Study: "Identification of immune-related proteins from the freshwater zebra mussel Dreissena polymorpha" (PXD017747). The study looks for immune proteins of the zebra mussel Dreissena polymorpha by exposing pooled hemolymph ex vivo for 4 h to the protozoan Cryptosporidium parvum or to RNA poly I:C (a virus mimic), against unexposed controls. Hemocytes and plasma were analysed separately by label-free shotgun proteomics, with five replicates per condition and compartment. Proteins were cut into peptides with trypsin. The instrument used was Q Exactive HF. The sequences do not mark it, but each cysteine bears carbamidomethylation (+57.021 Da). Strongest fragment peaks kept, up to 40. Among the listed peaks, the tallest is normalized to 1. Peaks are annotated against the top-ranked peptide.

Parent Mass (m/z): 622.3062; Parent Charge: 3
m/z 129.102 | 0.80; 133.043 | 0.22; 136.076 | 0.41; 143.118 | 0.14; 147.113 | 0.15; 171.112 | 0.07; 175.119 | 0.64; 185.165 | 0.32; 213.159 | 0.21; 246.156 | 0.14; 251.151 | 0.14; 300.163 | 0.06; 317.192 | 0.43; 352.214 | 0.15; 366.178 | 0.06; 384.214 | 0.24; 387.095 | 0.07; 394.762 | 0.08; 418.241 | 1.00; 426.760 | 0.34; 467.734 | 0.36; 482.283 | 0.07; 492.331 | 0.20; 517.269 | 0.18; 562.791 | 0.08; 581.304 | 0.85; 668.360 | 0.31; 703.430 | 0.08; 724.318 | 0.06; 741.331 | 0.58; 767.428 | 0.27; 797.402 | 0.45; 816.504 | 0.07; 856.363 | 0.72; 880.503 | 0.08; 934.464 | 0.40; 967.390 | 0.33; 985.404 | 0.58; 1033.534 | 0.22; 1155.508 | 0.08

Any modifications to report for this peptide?
Yes. The peptide carries the following: oxidation on M5.

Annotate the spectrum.
immonium C(cam) 133.043, immonium Y 136.076, int(GI-CO) 143.118, int(GI) 171.112, y1 175.119, y2 246.156, int(LH) 251.151, y3-NH3 300.163, y3 317.192, b7(2+) 384.214, y4 418.241, b4 492.331, b10(2+) 562.791, y5 581.304, y6 741.331, b7 767.428, b8-CH4SO 816.504, y7 856.363, b8 880.503, y8-H2O 967.390, y8 985.404, y10 1155.508

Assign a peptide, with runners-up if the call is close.
KLLHM(+15.99)AGIEDCYTAAR (0.99)

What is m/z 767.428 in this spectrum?
m/z 767.428: b7, the first 7 residues (KLLHMAG), charge 1+.